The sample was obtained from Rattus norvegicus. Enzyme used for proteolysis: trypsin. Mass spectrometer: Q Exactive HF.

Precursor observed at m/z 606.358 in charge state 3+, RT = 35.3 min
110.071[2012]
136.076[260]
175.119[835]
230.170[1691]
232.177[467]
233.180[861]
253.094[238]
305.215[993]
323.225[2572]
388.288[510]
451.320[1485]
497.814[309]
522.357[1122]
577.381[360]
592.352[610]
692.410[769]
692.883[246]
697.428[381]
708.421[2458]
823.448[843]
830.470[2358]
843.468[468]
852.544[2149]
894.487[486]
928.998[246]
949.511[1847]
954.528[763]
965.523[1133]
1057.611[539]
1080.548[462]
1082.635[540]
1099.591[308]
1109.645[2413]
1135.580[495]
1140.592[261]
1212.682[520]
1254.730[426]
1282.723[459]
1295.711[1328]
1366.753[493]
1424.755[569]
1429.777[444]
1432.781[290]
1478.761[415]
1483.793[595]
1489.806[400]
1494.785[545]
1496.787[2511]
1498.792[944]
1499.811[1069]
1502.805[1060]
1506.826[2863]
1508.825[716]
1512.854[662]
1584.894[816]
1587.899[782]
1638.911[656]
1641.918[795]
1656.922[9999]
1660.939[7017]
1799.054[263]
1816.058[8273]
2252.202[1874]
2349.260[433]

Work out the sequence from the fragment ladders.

The precursor appears at m/z 606.358 with charge 3+; its neutral mass is 1816.052 Da.

y ladder from the C-terminus, baseline water + proton = 19.018:
y1 451.320: +432.302 = K(+304.21)
y2 522.357: +71.037 = A
y ion 708.421: +186.064 = possibly W, or A + D, or E + G (order not shown)
y ion 823.448: +115.027 = D
y ion 894.487: +71.039 = A
y ion 965.523: +71.036 = A
y ion 1080.548: +115.025 = D
What remains between the final y ion and the whole peptide (MH+)? 736.51 = K(+304.21) with the terminal +304.21

b ions in order from the N-terminus, measured from a proton (1.007):
b2 852.544: +851.537 = possibly D + K(+304.21), after taking off the terminal +304.21 (order not shown)
b ion 1109.645: +257.101 = possibly A + W, or C(+57.02) + P, or E + Q (order not shown)
b ion 1295.711: +186.066 = possibly W, or A + D, or E + G (order not shown)
b ion 1366.753: +71.042 = A
Step from the last b ion to MH+ less water: 432.30 = K(+304.21)

That gives (tmtpro)-K(tmtpro)DAAD(186.066 Da)AK(tmtpro); these steps do not settle the rest.

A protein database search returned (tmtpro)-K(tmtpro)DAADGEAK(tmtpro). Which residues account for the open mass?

- GE: calculated 186.064, observed 186.066
Calculated mass 1816.051 Da; observed 1816.052 Da.

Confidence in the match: very high, 99%
Ions assigned:
  451.320 y1+
  522.357 y2+
  708.421 y4+
  823.448 y5+
  894.487 y6+
  965.523 y7+
  1080.548 y8+
  852.544 b2+
  497.814 b4++
  1109.645 b5+
  1295.711 b7+
  1366.753 b8+
  305.215 intact tag